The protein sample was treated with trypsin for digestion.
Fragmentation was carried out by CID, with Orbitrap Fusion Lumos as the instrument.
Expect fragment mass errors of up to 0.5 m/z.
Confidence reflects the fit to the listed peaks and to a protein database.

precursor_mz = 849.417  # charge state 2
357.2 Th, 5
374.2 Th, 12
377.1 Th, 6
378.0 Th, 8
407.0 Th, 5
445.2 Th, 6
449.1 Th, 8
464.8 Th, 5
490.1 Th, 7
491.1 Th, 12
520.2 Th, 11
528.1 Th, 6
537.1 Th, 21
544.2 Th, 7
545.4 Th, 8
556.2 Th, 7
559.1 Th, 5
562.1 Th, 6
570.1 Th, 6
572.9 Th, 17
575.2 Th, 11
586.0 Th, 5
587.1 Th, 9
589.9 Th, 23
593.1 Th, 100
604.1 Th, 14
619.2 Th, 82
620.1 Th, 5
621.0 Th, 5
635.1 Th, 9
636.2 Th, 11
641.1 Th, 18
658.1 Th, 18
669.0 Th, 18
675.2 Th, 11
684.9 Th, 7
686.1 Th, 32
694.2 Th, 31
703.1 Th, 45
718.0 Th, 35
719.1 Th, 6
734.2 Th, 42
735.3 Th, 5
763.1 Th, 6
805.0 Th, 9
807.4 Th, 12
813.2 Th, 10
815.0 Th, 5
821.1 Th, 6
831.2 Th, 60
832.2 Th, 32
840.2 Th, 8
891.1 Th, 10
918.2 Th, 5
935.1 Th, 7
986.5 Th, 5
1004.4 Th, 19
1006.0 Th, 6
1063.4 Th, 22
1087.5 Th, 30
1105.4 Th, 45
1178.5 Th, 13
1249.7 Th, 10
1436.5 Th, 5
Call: VYWADGAQITPPHDK
Estimated confidence: firm
PTMs: none | Formula: C78H112N20O23 | Calculated mass: 1696.8209 Da | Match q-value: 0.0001 | Precursor neutral mass: 1696.819 Da | Order not fixed by the main ion series: V1-Y2, G6-A7, P11-H13, D14-K15
Peaks accounted for:
357.2 Th, 5 ?
374.2 Th, 12 ?
377.1 Th, 6 ?
378.0 Th, 8 ?
407.0 Th, 5 ?
445.2 Th, 6 ?
449.1 Th, 8 b3+
464.8 Th, 5 ?
490.1 Th, 7 ?
491.1 Th, 12 ?
520.2 Th, 11 b4+
528.1 Th, 6 ?
537.1 Th, 21 ?
544.2 Th, 7 ?
545.4 Th, 8 ?
556.2 Th, 7 ?
559.1 Th, 5 ?
562.1 Th, 6 ?
570.1 Th, 6 ?
572.9 Th, 17 ?
575.2 Th, 11 y5-H2O+
586.0 Th, 5 ?
587.1 Th, 9 ?
589.9 Th, 23 y11++
593.1 Th, 100 y5+
604.1 Th, 14 ?
619.2 Th, 82 ?
620.1 Th, 5 ?
621.0 Th, 5 ?
635.1 Th, 9 b5+
636.2 Th, 11 ?
641.1 Th, 18 ?
658.1 Th, 18 ?
669.0 Th, 18 ?
675.2 Th, 11 ?
684.9 Th, 7 ?
686.1 Th, 32 ?
694.2 Th, 31 y6+
703.1 Th, 45 ?
718.0 Th, 35 y13++
719.1 Th, 6 ?
734.2 Th, 42 ?
735.3 Th, 5 ?
763.1 Th, 6 b7+
805.0 Th, 9 ?
807.4 Th, 12 y7+
813.2 Th, 10 ?
815.0 Th, 5 ?
821.1 Th, 6 ?
831.2 Th, 60 ?
832.2 Th, 32 ?
840.2 Th, 8 prec-H2O++
891.1 Th, 10 b8+
918.2 Th, 5 ?
935.1 Th, 7 ?
986.5 Th, 5 b9-H2O+
1004.4 Th, 19 b9+
1006.0 Th, 6 ?
1063.4 Th, 22 y10+
1087.5 Th, 30 b10-H2O+
1105.4 Th, 45 b10+
1178.5 Th, 13 y11+
1249.7 Th, 10 y12+
1436.5 Th, 5 b13+